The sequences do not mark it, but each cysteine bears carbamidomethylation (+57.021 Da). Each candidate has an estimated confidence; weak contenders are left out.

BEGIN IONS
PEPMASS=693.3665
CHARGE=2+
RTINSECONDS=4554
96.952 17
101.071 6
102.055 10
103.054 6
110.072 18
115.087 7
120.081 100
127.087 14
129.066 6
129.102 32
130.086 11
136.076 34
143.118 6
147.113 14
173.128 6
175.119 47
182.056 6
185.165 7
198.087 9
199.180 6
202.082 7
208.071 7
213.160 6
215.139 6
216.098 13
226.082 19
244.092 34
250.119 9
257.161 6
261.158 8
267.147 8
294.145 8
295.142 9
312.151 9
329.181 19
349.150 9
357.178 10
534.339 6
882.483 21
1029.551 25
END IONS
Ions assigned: y1 (175.119) | y4 (534.339) | y7 (882.483) | y8 (1029.551) | b2 (244.092) | b3 (357.178) | y2-NH3 (257.161) | b2-H2O (226.082) | a1 (102.055) | a2 (216.098) | a3 (329.181) | int LV-CO (185.165) | int SN (202.082) | int LV (213.160) | int IF (261.158) | int FF-CO (267.147) | int FF (295.142) | int FSN (349.150) | immonium F (120.081)
Sequences that fit: {"[+27.9949]-TNIFSNFFLVR": "probable, 85%"}
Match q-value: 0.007; Precursor neutral mass: 1384.718 Da

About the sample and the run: Protease: trypsin. Fragmented using HCD.